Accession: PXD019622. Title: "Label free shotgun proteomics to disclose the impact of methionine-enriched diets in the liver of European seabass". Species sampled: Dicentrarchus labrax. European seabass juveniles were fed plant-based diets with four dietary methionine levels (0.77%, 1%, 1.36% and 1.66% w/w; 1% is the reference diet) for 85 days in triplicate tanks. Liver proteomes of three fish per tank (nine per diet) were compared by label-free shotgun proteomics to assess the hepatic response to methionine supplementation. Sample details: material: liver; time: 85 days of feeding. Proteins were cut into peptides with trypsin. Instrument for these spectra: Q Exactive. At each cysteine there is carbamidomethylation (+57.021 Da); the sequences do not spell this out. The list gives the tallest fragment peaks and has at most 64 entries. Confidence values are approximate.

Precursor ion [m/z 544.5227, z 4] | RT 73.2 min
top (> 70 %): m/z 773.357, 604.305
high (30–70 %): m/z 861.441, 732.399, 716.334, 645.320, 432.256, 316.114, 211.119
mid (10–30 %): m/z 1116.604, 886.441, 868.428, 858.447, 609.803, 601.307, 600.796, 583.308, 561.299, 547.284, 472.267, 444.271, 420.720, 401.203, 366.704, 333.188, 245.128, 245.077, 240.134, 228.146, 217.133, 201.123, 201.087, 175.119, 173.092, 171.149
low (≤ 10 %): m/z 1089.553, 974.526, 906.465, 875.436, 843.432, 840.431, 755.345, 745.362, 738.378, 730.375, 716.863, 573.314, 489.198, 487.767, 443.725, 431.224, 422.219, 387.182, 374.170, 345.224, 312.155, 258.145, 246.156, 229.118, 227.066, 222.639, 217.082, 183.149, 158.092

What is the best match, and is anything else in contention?
ARPFEDGLAEDIEKGDVSAR
Estimated confidence: 99%
Alternatives: -

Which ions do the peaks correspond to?
ion	m/z
y1-NH3+	158.092
internal-AE-CO	173.092
y1+	175.119
internal-AE	201.087
internal-DI-CO	201.123
b2-NH3+	211.119
internal-ED-CO	217.082
internal-PF-CO	217.133
internal-ED-H2O	227.066
b2+	228.146
internal-DI	229.118
internal-EK-H2O	240.134
internal-ED	245.077
internal-PF	245.128
y2+	246.156
internal-EK	258.145
internal-AED	316.114
y3+	333.188
y7++	366.704
internal-PFE	374.170
b7++	387.182
y8-H2O++	422.219
y8++	431.224
y4+	432.256
b8++	443.725
a4+	444.271
b4+	472.267
y9++	487.767
internal-PFED	489.198
y5+	547.284
a5+	573.314
y11-H2O++	600.796
b5+	601.307
y6+	604.305
y11++	609.803
y12++	645.320
b6+	716.334
y14++	730.375
y7+	732.399
a7+	745.362
b7-H2O+	755.345
b7+	773.357
y8-H2O+	843.432
a8+	858.447
y8+	861.441
b8-H2O+	868.428
b8+	886.441
y9+	974.526
y10+	1089.553

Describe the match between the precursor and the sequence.
The error is +0.6 ppm relative to the theoretical m/z of 544.5224.